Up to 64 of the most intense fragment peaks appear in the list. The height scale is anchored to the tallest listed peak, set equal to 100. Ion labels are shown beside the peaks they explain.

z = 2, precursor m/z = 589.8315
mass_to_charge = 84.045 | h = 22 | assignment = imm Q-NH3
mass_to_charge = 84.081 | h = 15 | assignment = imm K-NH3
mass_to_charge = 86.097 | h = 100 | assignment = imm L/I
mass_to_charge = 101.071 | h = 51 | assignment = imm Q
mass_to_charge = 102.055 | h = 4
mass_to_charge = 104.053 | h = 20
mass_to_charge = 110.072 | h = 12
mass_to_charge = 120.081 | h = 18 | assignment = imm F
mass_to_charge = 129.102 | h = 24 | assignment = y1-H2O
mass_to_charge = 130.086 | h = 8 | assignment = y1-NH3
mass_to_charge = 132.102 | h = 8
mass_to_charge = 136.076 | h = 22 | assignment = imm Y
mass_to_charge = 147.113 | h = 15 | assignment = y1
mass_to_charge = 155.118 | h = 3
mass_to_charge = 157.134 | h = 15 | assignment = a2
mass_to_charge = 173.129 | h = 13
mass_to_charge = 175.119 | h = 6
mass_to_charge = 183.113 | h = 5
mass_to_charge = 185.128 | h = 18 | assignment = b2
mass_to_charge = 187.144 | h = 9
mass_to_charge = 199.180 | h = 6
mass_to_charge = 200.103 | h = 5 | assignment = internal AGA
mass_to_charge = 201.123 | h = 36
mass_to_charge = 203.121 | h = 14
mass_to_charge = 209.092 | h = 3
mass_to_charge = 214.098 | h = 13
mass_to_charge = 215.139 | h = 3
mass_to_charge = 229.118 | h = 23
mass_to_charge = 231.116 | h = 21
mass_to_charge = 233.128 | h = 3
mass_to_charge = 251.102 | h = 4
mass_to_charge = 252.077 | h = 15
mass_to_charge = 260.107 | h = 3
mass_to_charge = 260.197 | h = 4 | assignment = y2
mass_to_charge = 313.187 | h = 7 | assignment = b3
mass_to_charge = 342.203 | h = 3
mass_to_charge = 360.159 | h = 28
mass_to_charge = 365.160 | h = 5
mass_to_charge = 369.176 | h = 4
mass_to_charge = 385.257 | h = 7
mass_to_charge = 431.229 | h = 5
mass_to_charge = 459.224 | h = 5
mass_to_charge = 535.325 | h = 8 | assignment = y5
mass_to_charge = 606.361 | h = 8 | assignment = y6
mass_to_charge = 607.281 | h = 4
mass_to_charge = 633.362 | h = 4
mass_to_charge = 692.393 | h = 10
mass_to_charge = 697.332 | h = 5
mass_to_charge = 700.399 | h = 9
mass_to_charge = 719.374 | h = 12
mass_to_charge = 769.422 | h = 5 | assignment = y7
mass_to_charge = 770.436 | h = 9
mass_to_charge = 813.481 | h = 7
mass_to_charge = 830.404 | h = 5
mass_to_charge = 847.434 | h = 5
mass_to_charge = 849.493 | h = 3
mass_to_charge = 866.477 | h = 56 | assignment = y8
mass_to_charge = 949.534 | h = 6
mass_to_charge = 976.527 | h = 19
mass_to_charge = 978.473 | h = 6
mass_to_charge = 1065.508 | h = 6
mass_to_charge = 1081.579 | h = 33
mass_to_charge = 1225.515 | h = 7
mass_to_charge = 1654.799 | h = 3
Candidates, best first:
#1 LAQPYAGAFLK (confidence 0.99)
Calculated monoisotopic mass: 1177.6495 Da
Explained intensity: 48%
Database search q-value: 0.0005
Protein match: endopeptidase La (NEMVEDRAFT_v1g136650, A7SXE9)
Location: 45-55
Protein's organism: Nematostella vectensis
Residues the ladder does not order: L1-A2, G7-F9

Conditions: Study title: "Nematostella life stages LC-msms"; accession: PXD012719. The biological material was derived from Nematostella vectensis. Digest: trypsin. Run on Q Exactive. Peaks come from MaxQuant's processed lists, in which most multiply charged fragments are given as 1+.